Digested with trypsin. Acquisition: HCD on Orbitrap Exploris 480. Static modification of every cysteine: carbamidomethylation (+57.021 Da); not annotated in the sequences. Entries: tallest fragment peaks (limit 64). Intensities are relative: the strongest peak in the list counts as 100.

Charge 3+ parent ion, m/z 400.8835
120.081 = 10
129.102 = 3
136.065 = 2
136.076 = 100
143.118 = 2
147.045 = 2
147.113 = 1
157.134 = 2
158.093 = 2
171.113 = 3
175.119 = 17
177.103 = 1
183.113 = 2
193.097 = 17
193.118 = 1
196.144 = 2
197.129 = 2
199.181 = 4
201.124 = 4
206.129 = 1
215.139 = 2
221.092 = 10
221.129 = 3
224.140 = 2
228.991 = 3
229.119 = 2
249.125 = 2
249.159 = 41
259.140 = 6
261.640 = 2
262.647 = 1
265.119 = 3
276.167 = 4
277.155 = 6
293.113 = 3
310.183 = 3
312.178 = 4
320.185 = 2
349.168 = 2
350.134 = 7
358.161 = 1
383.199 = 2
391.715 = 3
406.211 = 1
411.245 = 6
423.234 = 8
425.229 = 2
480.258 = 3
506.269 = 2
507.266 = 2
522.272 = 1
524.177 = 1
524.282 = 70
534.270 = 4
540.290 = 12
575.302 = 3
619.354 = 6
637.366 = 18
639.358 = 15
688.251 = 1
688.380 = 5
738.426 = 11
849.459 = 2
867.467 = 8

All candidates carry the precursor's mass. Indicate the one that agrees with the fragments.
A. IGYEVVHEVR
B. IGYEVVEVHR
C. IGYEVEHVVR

Answer: B

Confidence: near certain
Marked peaks:
136.076 → imm Y
143.118 → a2
158.093 → y1-NH3
171.113 → b2
175.119 → y1
193.097 → GY-CO internal
201.124 → EV-CO internal
206.129 → y3^2+
221.092 → GY internal
229.119 → EV internal
261.640 → y4-H2O^2+
265.119 → YE-CO internal
293.113 → YE internal
312.178 → y2
320.185 → y5^2+
350.134 → GYE internal
411.245 → y3
425.229 → y7-H2O^2+
540.290 → y4
639.358 → y5
738.426 → y6
849.459 → y7-H2O
867.467 → y7